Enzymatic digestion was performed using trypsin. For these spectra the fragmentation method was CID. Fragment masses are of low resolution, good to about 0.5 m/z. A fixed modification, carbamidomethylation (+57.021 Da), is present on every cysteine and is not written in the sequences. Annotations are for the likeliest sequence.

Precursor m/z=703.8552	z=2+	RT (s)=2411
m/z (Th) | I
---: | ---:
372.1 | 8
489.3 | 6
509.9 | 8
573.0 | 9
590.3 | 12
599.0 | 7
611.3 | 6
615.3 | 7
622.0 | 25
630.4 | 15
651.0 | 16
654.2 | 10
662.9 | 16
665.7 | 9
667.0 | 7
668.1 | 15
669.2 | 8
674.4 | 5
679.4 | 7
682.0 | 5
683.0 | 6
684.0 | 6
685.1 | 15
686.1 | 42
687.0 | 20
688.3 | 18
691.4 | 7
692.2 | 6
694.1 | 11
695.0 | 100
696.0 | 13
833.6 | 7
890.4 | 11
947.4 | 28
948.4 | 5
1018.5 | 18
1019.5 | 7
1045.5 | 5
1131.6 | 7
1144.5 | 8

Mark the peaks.
590.3 y6 | 833.6 y8 | 890.4 y9 | 947.4 y10 | 1018.5 y11 | 509.9 y11 2+ | 1131.6 y12 | 372.1 b3-NH3 | 1045.5 b11-NH3 | 674.4 a7 | 695.0 precursor-H2O 2+ | 948.4 y10 M+1 | 1019.5 y11 M+1

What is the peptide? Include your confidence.
QFIAGGQDTSGLGR
Match probability: 0.99
Could also be: n/a